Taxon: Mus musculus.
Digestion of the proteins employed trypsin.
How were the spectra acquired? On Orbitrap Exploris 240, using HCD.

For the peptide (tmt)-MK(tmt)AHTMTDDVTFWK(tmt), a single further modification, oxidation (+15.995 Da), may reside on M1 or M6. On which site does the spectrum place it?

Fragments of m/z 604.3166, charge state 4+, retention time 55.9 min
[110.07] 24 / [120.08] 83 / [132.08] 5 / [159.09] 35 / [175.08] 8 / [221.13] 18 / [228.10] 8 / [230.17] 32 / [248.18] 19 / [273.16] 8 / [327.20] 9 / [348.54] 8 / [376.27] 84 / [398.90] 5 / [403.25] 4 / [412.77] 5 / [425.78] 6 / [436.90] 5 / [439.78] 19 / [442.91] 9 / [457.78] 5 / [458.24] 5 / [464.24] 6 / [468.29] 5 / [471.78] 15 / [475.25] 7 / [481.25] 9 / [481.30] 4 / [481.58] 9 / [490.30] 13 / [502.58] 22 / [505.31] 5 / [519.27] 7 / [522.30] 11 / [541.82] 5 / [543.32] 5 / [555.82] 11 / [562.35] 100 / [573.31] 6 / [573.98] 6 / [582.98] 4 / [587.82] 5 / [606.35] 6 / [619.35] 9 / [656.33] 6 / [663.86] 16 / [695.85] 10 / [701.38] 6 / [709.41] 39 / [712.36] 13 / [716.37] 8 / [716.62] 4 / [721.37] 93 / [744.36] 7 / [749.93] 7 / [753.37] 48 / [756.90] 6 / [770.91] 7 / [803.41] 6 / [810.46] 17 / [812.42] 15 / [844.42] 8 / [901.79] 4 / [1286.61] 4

The assignment to M1 agrees with b5+++ at 348.54, b4++ at 471.78 and b5++ at 522.30, while the assignment to M6 does not. The modified residue is M1: (tmt)-M(ox)K(tmt)AHTMTDDVTFWK(tmt).

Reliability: 0.99
Fragment assignments:
376.27 → y1+
562.35 → y2+
709.41 → y3+
810.46 → y4+
403.25 → b3++
471.78 → b4++
522.30 → b5++
348.54 → b5+++
587.82 → b6++
695.85 → b8++
464.24 → b8+++
753.37 → b9++
502.58 → b9+++
273.16 → y2-NH3++
744.36 → b9-H2O++
844.42 → b11-H2O++
110.07 → imm(H)
120.08 → imm(F)
159.09 → imm(W)
230.17 → whole tag